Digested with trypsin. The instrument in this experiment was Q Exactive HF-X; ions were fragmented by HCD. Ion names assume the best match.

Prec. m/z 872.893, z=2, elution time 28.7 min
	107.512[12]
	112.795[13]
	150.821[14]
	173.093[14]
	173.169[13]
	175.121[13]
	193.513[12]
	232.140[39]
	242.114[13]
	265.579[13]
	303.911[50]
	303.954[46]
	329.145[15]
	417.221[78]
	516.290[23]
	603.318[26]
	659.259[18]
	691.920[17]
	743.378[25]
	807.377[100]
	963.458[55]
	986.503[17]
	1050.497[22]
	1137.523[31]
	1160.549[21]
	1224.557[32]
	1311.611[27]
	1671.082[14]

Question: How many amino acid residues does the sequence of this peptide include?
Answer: 19 residues.

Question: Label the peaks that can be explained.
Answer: {"y_8": 807.377, "y_4": 417.221, "y_10": 963.458, "y_2": 232.140, "y_13": 1224.557, "y_12": 1137.523, "y_14": 1311.611, "y_6": 603.318, "y_8-CH4SO": 743.378, "y_5": 516.290, "y_11": 1050.497, "y_11-CH4SO": 986.503, "b_4-H2O": 329.145, "b_2": 173.093, "b_3-H2O": 242.114, "y_1": 175.121}

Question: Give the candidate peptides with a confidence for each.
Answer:
#1 ATSSSSSSSGVGM[+15.9949]SVGQGR - very high